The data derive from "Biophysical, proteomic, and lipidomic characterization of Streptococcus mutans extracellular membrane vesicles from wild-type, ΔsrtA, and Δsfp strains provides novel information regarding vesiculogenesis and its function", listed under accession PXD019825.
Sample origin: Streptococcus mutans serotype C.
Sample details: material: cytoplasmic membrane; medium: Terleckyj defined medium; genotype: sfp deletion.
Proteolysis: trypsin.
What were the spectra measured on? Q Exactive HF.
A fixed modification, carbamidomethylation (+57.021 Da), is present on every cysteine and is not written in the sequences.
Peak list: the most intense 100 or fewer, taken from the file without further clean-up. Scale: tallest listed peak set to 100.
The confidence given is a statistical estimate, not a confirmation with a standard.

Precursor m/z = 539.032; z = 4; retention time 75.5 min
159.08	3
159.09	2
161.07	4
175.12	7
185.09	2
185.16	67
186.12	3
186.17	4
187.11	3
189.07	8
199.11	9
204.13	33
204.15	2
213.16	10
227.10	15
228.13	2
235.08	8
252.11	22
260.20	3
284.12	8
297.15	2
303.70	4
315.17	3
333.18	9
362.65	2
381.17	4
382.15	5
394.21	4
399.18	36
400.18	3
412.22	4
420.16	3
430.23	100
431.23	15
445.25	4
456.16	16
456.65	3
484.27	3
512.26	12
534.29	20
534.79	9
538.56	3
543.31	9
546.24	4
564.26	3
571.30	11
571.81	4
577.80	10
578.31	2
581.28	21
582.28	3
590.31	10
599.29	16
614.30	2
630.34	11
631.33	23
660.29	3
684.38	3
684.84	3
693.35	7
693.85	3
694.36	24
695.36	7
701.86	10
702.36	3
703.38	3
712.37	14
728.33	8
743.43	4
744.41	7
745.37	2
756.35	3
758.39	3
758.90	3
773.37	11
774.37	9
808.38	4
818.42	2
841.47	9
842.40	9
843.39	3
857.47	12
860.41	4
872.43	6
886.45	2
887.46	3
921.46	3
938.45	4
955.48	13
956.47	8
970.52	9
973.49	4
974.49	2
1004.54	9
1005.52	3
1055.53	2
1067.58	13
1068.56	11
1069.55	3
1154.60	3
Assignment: NHFLSLVGMSPEETHTILK
Confidence: 99%
PTMs: none
Formula: C96H153N25O29S
Backbone bonds with an ion: 10 of 18
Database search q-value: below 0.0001
Protein: Dihydroorotate dehydrogenase (pyrD, A0AAX1JZC7)
Position in protein: 96-114
Residues whose order the peaks leave open: N1-H2, V7-M9, E13-I17, L18-K19
Peak labels: 235.08 b2-NH3; 252.11 b2; 260.20 y2; 381.17 b3-H2O; 382.15 b3-NH3; 399.18 b3; 400.18 b3+i; 484.27 a4; 512.26 b4; 534.29 y9^2; 534.79 y9^2+i; 571.30 a5; 577.80 y10^2; 578.31 y10^2+i; 581.28 b5-H2O; 582.28 b5-H2O+i; 599.29 b5; 684.38 a6; 694.36 b6-H2O; 695.36 b6-H2O+i; 712.37 b6; 841.47 y7; 938.45 b17-H2O^2; 970.52 y8; 1067.58 y9; 1154.60 y10
Another precursor seems to contribute: VIFNHFNLSIPEGK (3+, m/z 538.96): 204.13 y2; 213.16 b2; 333.18 y3; 430.23 y4; 543.31 y5; 630.34 y6; 743.43 y7; 758.39 b6; 857.47 y8; 872.43 b7; 1004.54 y9